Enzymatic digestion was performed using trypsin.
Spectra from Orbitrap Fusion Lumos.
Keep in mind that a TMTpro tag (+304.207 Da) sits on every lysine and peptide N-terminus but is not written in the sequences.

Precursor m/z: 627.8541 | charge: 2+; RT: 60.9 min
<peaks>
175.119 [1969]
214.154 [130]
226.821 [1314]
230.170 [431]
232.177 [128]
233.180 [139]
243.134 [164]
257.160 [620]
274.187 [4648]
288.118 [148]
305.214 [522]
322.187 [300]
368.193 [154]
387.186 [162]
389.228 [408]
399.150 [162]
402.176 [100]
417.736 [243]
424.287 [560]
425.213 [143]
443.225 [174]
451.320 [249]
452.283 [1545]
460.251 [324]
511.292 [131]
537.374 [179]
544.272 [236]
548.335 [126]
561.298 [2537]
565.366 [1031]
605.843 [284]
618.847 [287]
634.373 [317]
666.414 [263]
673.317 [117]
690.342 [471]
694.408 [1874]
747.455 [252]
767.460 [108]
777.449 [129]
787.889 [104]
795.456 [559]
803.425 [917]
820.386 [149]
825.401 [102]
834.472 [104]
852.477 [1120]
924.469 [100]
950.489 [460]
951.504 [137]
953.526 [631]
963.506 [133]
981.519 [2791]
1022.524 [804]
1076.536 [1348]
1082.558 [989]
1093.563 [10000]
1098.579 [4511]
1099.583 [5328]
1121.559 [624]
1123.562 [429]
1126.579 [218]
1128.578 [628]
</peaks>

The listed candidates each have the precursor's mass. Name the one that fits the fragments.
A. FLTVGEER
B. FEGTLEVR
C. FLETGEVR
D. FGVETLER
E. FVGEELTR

Answer: C

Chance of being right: 99%
Labelled peaks: 274.187 y2, 981.519 b6, 561.298 y5, 175.119 y1, 694.408 b3, 452.283 b1, 852.477 b5, 565.366 b2, 803.425 y7, 953.526 a6, 257.160 y2-NH3, 424.287 a1, 795.456 b4, 305.214 cleaved tag, 690.342 y6, 460.251 y4, 618.847 precursor-H2O 2+, 666.414 a3, 544.272 y5-NH3, 537.374 a2, 443.225 y4-NH3, 243.134 internal-LE, 387.186 internal-TGEV, 288.118 internal-ETG, 963.506 b6-H2O, 777.449 b4-H2O, 673.317 y6-NH3, 767.460 a4, 834.472 b5-H2O